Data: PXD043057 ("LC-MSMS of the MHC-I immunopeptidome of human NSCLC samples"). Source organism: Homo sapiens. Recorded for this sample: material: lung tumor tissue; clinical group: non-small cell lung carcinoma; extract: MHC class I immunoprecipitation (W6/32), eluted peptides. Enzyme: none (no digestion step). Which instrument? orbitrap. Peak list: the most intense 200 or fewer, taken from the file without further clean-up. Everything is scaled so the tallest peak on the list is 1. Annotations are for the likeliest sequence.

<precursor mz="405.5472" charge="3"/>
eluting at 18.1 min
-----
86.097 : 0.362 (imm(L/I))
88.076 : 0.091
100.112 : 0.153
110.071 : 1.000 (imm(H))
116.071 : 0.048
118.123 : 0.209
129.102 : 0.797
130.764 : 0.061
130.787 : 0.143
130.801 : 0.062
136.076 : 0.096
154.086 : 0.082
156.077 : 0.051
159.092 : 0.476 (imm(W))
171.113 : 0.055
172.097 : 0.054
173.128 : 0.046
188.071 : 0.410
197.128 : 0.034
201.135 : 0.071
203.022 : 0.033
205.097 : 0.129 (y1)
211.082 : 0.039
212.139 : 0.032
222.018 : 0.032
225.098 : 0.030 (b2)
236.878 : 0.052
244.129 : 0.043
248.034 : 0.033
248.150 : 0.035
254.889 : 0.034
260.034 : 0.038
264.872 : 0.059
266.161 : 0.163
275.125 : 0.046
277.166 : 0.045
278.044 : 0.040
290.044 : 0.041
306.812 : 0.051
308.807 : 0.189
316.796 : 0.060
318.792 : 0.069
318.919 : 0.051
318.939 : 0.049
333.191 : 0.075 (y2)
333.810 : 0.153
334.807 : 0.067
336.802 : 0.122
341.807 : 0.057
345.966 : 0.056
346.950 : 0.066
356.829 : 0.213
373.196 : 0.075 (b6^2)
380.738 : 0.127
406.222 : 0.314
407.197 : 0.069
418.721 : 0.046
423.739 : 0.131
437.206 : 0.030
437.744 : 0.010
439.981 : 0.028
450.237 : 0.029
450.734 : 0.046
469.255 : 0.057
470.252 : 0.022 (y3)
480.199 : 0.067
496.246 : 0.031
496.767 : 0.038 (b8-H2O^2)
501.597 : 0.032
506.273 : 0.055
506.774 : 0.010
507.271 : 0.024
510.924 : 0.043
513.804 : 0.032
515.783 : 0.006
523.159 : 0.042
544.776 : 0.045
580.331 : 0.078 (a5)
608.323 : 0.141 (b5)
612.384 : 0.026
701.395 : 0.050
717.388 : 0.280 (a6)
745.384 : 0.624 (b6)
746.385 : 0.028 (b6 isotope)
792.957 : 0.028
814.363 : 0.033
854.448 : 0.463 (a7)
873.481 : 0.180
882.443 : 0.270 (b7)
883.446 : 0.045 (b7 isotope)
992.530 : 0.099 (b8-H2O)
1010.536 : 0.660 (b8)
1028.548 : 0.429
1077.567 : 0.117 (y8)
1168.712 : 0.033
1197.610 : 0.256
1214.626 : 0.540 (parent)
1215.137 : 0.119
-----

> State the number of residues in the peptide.
Number of residues: 9.

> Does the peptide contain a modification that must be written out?
No modifications to list.

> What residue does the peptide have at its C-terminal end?
Tryptophan, written W.

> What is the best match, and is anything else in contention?
HSRNLHHKW, probability 99%

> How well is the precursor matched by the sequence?
theoretical_mz=405.5478; error=-1.6 ppm.

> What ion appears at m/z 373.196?
It is b6^2 at m/z 373.196: the first 6 residues (HSRNLH), charge 2+.